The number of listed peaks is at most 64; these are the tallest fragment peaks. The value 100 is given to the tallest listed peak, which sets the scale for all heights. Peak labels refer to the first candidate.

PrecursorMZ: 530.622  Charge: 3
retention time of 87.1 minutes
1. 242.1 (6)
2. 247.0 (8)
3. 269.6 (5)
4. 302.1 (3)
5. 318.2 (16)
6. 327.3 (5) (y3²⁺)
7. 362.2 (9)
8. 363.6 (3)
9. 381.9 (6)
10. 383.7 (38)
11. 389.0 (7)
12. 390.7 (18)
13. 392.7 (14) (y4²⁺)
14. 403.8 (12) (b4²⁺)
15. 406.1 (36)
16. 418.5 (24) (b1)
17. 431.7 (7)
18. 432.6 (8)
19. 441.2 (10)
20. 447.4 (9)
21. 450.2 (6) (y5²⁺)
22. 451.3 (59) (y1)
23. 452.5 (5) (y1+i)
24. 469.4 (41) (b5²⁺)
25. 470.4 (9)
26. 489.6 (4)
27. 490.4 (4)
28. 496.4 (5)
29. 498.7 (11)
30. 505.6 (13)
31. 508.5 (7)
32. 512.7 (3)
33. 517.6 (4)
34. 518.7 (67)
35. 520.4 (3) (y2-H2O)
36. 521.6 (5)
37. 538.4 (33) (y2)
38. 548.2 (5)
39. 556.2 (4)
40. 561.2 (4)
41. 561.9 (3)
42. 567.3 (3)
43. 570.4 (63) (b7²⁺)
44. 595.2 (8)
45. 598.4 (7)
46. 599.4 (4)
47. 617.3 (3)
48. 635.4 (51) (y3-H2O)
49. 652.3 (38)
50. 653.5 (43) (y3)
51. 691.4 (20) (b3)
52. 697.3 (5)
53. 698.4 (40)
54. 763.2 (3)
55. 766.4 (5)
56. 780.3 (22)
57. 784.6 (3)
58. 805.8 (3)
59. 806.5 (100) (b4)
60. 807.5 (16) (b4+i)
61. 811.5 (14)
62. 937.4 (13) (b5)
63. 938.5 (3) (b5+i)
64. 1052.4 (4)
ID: [TMTpro]-ISWDMDSK[TMTpro] (near certain)
Modified residues: a TMTpro tag on the N-terminus and a TMTpro tag on K8
Chemical formula: C58[13C]14H114N12[15N]4O21S
Explained intensity: 51%
Bond coverage: 6 of 7
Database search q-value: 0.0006
Protein match: Phytanoyl-CoA hydroxylase-interacting protein-like (Phyhipl, Q8BGT8)
Protein positions: 67-74

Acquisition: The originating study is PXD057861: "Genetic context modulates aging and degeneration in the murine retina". Sample from Mus musculus. Proteomics part of a multi-omics study of retinal aging across nine genetically diverse mouse strains (C57BL/6J, 129S1/SvImJ, NZO/HlLtJ, WSB/EiJ, CAST/EiJ, PWK/PhJ, NOD/ShiLtJ, A/J, BALB/cJ) at 4, 12 and 18+ months in both sexes. Retinal samples were randomized into TMTpro 16-plex multiplexes with a pooled carrier channel, so each run mixes strains and ages. Protease: trypsin. Peptides were fragmented with CID and the spectra were recorded on Orbitrap Eclipse. The fragment scans are low resolution (about ±0.5 m/z).